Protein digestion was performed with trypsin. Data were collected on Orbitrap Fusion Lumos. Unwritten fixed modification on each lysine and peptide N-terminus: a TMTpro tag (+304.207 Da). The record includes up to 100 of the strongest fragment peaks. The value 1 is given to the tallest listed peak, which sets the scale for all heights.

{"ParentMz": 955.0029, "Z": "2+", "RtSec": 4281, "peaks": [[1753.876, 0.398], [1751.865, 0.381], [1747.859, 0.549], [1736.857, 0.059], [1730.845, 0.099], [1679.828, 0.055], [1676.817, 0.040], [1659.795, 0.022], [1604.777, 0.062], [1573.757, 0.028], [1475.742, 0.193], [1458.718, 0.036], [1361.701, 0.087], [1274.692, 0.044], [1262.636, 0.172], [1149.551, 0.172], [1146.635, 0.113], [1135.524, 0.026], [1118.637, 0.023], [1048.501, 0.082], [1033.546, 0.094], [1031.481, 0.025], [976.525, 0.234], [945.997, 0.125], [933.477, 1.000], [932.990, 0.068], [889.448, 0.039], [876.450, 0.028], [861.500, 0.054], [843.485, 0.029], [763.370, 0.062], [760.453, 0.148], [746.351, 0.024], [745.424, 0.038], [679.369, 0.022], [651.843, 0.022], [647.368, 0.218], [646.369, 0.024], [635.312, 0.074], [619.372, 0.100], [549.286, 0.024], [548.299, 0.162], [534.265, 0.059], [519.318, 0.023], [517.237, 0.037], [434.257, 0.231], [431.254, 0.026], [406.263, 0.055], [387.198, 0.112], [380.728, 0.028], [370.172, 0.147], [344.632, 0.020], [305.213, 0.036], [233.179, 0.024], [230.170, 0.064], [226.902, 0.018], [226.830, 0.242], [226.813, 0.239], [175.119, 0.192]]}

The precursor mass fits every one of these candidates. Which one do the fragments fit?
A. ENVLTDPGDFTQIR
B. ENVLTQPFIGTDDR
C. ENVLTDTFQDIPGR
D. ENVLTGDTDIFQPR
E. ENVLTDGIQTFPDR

E
Series b and y, matched ions: 13 for A, 11 for B, 13 for C, 13 for D and 21 for E.

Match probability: 99%
Peak identities: 933.48 -> y(8)+; 976.53 -> b(6)+; 434.26 -> b(1)+; 647.37 -> b(3)+; 1475.74 -> y(13)+; 175.12 -> y(1)+; 1149.55 -> y(10)+; 1262.64 -> y(11)+; 548.30 -> b(2)+; 760.45 -> b(4)+; 370.17 -> y(3)-NH3+; 946.00 -> precursor-H2O++; 1146.64 -> b(8)+; 387.20 -> y(3)+; 619.37 -> a(3)+; 1033.55 -> b(7)+; 1361.70 -> y(12)+; 1048.50 -> y(9)+; 635.31 -> y(5)+; 763.37 -> y(6)+; 534.27 -> y(4)+; 406.26 -> a(1)+; 861.50 -> b(5)+; 1274.69 -> b(9)+; 517.24 -> y(4)-NH3+; 1458.72 -> y(13)-NH3+; 305.21 -> whole tag; 843.49 -> b(5)-H2O+; 876.45 -> y(7)+; 1031.48 -> y(9)-NH3+; 746.35 -> y(6)-NH3+; 1118.64 -> a(8)+